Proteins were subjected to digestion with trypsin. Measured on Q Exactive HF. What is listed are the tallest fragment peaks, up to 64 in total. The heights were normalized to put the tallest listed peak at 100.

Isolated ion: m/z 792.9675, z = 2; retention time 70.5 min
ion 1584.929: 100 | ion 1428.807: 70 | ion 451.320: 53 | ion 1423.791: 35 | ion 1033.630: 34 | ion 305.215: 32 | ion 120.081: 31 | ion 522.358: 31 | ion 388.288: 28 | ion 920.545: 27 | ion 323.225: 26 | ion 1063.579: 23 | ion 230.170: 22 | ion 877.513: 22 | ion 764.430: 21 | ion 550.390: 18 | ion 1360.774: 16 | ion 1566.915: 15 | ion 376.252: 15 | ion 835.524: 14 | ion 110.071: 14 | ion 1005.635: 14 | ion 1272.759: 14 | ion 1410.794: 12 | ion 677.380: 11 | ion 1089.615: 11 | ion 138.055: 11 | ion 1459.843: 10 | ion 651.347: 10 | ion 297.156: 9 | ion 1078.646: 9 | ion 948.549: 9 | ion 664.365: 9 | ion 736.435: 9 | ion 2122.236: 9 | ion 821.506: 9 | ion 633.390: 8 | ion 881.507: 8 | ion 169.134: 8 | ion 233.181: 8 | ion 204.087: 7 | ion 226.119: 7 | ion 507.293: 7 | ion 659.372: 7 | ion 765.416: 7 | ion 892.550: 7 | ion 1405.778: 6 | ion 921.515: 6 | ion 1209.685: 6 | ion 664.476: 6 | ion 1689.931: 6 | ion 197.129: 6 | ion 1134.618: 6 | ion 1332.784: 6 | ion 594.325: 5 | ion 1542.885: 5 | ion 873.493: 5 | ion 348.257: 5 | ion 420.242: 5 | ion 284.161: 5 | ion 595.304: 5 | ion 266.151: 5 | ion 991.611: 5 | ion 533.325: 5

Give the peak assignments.
1584.929 [precursor]; 451.320 [y1]; 305.215 [tag ion]; 522.358 [y2]; 1063.579 [b8]; 877.513 [b6]; 764.430 [b5]; 376.252 [b1]; 651.347 [b4]; 1078.646 [y8]; 948.549 [b7]; 736.435 [a5]; 821.506 [y5]; 507.293 [b2]; 1209.685 [y9]; 1134.618 [b9]; 594.325 [b3]; 348.257 [a1]; 991.611 [y7]

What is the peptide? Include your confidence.
[TMTpro]-AMSGLIADAK[TMTpro] 99%